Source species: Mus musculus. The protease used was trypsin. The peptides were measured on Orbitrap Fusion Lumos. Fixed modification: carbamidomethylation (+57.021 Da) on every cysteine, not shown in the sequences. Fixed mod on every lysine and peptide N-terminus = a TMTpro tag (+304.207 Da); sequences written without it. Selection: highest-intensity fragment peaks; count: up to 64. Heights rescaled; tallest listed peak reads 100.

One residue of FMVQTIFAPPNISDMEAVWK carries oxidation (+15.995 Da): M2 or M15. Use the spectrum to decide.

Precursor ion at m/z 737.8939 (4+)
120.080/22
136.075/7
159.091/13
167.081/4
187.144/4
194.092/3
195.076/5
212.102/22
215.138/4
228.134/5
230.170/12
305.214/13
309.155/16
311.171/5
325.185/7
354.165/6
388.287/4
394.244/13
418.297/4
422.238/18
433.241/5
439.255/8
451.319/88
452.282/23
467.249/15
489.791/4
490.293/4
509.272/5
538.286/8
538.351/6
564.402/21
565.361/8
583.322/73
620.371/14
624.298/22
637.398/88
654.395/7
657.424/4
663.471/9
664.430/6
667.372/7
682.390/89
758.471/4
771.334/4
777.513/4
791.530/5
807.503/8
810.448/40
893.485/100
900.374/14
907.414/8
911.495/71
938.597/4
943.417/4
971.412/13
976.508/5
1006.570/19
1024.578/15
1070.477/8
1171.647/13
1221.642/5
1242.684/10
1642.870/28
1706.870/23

The site is M15, that is, FMVQTIFAPPNISDM(+15.99)EAVWK. A modification at M15 accounts for b2 at 583.322, b3 at 682.390 and b5 at 911.495, whereas one at M2 does not.

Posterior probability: 99%
Peaks accounted for: 120.080 is immonium F, 159.091 is immonium W, 187.144 is int(TI-CO), 212.102 is int(PN), 215.138 is int(TI), 228.134 is int(VQ), 305.214 is tag ion, 309.155 is int(PPN), 325.185 is int(PNI), 422.238 is int(PPNI), 433.241 is int(TIFA), 451.319 is y1, 452.282 is b1, 509.272 is int(PPNIS), 583.322 is b2, 620.371 is y2-NH3, 624.298 is int(PPNISD), 637.398 is y2, 654.395 is a3, 682.390 is b3, 807.503 is y4, 810.448 is b4, 893.485 is b5-H2O, 911.495 is b5, 1006.570 is b6-H2O, 1024.578 is b6, 1171.647 is b7, 1221.642 is y8-CH4SO, 1242.684 is b8, 1642.870 is y12-CH4SO, 1706.870 is y12